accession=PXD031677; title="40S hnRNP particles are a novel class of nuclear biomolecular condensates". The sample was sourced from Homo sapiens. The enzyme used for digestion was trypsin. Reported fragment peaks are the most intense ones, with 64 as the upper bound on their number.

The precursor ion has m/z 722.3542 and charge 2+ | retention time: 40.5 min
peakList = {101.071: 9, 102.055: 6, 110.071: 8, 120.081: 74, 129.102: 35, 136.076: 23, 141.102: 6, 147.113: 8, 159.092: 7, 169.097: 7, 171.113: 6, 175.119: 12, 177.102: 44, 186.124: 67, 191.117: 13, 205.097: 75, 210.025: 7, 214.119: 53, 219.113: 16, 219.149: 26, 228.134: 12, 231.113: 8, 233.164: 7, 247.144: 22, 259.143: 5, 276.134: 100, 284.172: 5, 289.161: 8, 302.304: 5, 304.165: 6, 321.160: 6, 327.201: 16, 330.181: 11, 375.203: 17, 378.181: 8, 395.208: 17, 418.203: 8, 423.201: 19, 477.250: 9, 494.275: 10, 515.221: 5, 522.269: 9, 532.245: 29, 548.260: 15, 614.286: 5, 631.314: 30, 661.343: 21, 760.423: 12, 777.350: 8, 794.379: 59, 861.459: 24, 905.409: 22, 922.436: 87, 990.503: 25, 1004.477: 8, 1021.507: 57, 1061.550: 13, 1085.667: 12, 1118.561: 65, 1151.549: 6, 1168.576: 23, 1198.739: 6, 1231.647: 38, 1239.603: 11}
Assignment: GFAFVQYVNERN
Probability: 0.99
Chemical formula: C66H94N18O19
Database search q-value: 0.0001
Protein match: Heterogeneous nuclear ribonucleoproteins C1/C2 (HNRNPC, P07910)
Organism: Homo sapiens
Ions assigned: b3 at 276.13, y7 at 922.44, b2 at 205.10, immonium F at 120.08, internal VN-CO at 186.12, y6 at 794.38, y8 at 1021.51, internal VN at 214.12, a2 at 177.10, y5 at 631.31, y4 at 532.25, internal FV-CO at 219.15, y9 at 1168.58, immonium Y at 136.08, internal FV at 247.14, y7-NH3 at 905.41, b4 at 423.20, a4 at 395.21, internal FVQ at 375.20, internal FA at 219.11, internal FA-CO at 191.12, internal VQ at 228.13, y10 at 1239.60, a5 at 494.28, b5 at 522.27, immonium Q at 101.07, y2 at 289.16, y3 at 418.20, y8-NH3 at 1004.48, y6-NH3 at 777.35, y9-NH3 at 1151.55, immonium E at 102.06, y4-NH3 at 515.22, y5-NH3 at 614.29